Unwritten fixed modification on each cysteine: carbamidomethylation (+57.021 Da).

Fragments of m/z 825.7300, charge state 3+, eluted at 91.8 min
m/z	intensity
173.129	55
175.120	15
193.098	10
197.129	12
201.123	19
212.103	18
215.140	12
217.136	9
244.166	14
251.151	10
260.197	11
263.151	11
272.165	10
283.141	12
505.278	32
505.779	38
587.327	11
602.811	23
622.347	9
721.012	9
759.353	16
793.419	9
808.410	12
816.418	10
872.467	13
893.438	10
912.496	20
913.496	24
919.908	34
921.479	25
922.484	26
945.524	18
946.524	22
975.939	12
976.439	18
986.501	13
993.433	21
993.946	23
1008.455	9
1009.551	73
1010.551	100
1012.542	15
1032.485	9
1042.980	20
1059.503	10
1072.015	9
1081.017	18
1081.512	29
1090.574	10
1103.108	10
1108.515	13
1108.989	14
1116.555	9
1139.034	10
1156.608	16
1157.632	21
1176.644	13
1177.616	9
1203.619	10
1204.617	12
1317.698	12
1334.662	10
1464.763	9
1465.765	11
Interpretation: SINPLGGFVHYGEVTNDFVMLK plus a calcium ion in place of two protons (+37.947 Da), site not determined
Certainty: about even
Peaks accounted for:
y2: 260.197
y17^2+: 975.939
y18^2+: 1032.485
y19^2+: 1081.017
y19^3+: 721.012
b2: 201.123
b17^2+: 919.908
b18^2+: 993.433
b19^2+: 1042.980
b20^2+: 1108.515
y19-H2O^2+: 1072.015
a2: 173.129
y17^2+ 13C: 976.439
y19^2+ 13C: 1081.512

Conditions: Sample from Homo sapiens. The proteins had been digested by trypsin. Acquired on Q Exactive HF with HCD.